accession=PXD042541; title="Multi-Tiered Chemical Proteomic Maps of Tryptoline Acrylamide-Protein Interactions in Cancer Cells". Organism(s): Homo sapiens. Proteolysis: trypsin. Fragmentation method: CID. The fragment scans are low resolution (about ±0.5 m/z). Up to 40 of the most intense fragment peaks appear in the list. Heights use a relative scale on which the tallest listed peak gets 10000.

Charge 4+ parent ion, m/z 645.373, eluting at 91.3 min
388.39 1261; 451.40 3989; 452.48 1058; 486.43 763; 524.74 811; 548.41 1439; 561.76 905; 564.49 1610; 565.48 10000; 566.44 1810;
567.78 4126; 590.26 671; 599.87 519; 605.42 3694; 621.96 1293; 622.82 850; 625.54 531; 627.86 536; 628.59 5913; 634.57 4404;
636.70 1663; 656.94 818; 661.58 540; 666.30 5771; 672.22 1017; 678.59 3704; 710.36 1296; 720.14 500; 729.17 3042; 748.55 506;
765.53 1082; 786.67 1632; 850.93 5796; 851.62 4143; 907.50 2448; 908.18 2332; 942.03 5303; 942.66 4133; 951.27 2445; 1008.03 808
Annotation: 451.40 (y1 +K(tmtpro)), 565.48 (y2 +N), 678.59 (y3 +L), 765.53 (y4 +S), 561.76 (y7^2 +DEL), 564.49 (b4^2), 621.96 (b5^2 +D), 729.17 (b7^2 +LT), 786.67 (b8^2 +D), 850.93 (b9^2 +E), 907.50 (b10^2 +L), 951.27 (b11^2 +S), 548.41 (y2-17), 661.58 (y3-17), 748.55 (y4-17), 720.14 (b7-18^2), 566.44 (y2+i)
Likeliest peptide: (tmtpro)-FK(tmtpro)NEDLTDELSLNK(tmtpro), probability 99%
Modified residues: a TMTpro tag on the N-terminus, a TMTpro tag on K2 and a TMTpro tag on K14
Calculated mass: 2577.4472 Da
Share of listed intensity explained: 45%
Source protein: Dual specificity protein kinase TTK (TTK, P33981)
Residues: 27-40
Taxon: Homo sapiens
Order not fixed by the main ion series: F1-E4, L6-T7